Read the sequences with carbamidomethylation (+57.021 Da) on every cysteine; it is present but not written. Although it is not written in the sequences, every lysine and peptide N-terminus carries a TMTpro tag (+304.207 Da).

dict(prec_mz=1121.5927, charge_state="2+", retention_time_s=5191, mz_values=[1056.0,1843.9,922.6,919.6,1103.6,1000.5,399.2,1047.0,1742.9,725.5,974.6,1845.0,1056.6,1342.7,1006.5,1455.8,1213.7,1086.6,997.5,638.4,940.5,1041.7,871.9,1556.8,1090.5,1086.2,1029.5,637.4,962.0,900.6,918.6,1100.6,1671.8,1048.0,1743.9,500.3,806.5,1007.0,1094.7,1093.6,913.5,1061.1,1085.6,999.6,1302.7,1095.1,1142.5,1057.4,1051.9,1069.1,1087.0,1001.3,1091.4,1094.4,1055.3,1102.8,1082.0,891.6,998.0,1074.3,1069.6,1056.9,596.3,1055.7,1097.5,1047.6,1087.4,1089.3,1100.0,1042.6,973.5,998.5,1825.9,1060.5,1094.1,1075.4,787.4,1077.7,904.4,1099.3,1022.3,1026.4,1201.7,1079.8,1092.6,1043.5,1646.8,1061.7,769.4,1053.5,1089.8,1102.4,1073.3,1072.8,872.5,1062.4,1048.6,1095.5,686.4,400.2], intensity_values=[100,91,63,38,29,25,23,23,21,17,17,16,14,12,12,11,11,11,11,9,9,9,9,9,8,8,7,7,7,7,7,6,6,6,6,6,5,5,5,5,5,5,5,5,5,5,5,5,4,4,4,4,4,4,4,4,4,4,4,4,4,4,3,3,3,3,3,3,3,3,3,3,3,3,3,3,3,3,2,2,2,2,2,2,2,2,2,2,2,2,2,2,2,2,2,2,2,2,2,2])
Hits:
1) GYATGSVTTAELTDATPAVL (very high, 99%)
Cleavages seen: 11 of 19; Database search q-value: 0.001; Source protein: Alkaline phosphatase (KY5_4199c, A0A291QCJ4); Species: Streptomyces formicae; Neutral mass: 2241.171 Da
Ions assigned: 1843.9 [b16], 922.6 [b7-H2O], 399.2 [y4], 1742.9 [b15], 1845.0 [b16 isotope], 1342.7 [b11], 1455.8 [b12], 1213.7 [b10], 940.5 [b7], 1041.7 [b8], 1556.8 [b13], 1029.5 [y10], 900.6 [y9], 1100.6 [y11], 1671.8 [b14], 1743.9 [b15 isotope], 500.3 [y5], 1302.7 [y13], 1142.5 [b9], 596.3 [b3], 1042.6 [b8 isotope], 1825.9 [b16-H2O], 787.4 [y8], 1201.7 [y12], 1646.8 [y17], 769.4 [y8-H2O], 686.4 [y7], 400.2 [y4 isotope]

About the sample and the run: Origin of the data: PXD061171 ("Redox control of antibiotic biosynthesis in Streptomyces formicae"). The sample material stems from Streptomyces formicae. Recorded for this sample: material: whole-cell biomass; medium: SFM agar; time: 5 days growth. The peptides result from digestion with trypsin. Tandem mass spectra were obtained on Orbitrap Eclipse by means of CID fragmentation. Fragment m/z values are accurate only to about 0.5.